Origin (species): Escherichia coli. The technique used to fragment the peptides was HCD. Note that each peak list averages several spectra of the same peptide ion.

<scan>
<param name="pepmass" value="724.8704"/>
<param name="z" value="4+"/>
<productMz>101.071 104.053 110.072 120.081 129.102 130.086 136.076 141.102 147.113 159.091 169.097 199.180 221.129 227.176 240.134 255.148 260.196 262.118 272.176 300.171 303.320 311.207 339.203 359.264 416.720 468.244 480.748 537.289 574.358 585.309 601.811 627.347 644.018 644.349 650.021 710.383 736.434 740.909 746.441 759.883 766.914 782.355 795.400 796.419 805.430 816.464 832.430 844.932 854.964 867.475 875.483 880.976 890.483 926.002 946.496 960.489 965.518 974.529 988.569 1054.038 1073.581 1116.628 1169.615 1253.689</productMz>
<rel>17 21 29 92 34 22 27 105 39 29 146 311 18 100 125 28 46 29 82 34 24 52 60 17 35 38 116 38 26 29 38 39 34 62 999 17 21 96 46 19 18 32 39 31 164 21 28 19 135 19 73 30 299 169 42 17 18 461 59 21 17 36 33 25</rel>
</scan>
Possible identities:
1. WLFNASASQMEVLIHPQSVIHSM[+15.9949]VR (90%)
Molecular formula: C129H202N36O36S2 | Monoisotopic mass: 2895.4524 Da | From protein: 1-deoxy-D-xylulose 5-phosphate reductoisomerase (dxr, P45568) | Residues: 237-261
Peaks accounted for: 101.071 [Q immonium] | 104.053 [M immonium] | 110.072 [H immonium] | 120.081 [F immonium] | 159.091 [W immonium] | 272.176 [a2] | 300.171 [b2] | 585.309 [y10++] | 710.383 [y12++] | 766.914 [y13++] | 816.464 [y14++] | 880.976 [y15++] | 946.496 [y16++] | 1054.038 [y18++] | 1169.615 [y10]